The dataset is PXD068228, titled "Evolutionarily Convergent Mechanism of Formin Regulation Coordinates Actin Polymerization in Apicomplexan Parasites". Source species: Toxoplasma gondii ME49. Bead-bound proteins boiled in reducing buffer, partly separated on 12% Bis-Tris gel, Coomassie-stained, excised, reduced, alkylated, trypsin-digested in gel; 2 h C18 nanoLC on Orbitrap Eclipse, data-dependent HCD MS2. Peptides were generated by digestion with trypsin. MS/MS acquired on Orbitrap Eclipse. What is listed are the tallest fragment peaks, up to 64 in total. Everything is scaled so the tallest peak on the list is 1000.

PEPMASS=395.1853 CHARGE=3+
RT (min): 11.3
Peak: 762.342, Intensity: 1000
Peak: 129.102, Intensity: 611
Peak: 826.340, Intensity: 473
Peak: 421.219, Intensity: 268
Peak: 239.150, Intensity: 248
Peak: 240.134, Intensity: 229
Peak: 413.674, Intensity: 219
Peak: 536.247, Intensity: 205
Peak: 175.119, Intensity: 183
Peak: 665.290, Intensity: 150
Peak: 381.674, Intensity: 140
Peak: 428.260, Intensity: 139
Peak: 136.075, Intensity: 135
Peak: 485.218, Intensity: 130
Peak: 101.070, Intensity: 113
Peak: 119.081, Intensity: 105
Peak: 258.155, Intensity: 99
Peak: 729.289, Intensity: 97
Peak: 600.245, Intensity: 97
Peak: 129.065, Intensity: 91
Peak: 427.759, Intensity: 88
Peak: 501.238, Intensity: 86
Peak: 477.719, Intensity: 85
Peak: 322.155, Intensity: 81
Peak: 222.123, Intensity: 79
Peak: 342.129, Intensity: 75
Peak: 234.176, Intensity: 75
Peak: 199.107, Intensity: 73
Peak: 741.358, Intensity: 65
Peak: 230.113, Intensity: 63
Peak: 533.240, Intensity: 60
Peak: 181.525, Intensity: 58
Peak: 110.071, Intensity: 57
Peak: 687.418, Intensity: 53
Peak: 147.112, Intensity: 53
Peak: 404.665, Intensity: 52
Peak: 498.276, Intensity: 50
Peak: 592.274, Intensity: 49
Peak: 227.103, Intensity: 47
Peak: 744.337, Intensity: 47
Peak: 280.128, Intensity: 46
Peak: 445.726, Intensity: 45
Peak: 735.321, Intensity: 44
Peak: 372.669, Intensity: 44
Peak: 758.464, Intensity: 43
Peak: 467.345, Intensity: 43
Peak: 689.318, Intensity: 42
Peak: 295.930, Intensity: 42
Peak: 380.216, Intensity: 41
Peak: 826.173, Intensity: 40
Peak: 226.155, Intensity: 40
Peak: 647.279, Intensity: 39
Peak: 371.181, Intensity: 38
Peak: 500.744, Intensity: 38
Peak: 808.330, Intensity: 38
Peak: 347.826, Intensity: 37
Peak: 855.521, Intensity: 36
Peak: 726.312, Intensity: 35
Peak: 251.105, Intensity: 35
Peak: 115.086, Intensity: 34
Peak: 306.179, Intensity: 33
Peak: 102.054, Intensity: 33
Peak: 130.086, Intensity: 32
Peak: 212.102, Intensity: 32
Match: TQKPEDYM[Oxidation]R - 99%
Modified residues: oxidation on M8
Calculated mass: 1182.5339 Da
Cleavages seen: 7 of 8
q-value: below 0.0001
Taxon: Toxoplasma gondii
Neutral mass: 1182.534 Da
Marked peaks: 175.119 is y1 | 322.155 is y2 | 485.218 is y3 | 600.245 is y4 | 729.289 is y5 | 826.340 is y6 | 413.674 is y6++ | 477.719 is y7++ | 230.113 is b2 | 258.155 is y2-CH4SO | 421.219 is y3-CH4SO | 536.247 is y4-CH4SO | 665.290 is y5-CH4SO | 762.342 is y6-CH4SO | 808.330 is y6-H2O | 381.674 is y6-CH4SO++ | 404.665 is y6-H2O++ | 533.240 is y8-NH3++ | 212.102 is b2-H2O | 592.274 is prec++ | 342.129 is int. PED | 101.070 is imm Q | 102.054 is imm E | 136.075 is imm Y